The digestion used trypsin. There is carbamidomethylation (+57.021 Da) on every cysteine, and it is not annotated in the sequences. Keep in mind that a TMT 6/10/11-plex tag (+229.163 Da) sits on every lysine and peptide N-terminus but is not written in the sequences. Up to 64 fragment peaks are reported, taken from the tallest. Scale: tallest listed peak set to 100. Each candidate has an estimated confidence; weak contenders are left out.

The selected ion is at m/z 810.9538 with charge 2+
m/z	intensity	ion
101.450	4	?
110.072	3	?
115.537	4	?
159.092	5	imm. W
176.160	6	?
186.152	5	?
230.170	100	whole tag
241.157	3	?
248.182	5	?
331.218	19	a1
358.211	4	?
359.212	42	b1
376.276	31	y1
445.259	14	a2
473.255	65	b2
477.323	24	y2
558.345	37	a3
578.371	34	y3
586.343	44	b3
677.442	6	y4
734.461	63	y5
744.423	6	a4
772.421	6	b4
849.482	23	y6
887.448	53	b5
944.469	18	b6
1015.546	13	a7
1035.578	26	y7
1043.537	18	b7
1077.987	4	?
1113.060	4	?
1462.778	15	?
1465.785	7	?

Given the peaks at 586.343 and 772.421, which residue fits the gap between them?
Observed 186.078, residue mass 186.079, matched to tryptophan (W).

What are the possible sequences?
ENIWDGVTTK [confident, 99%]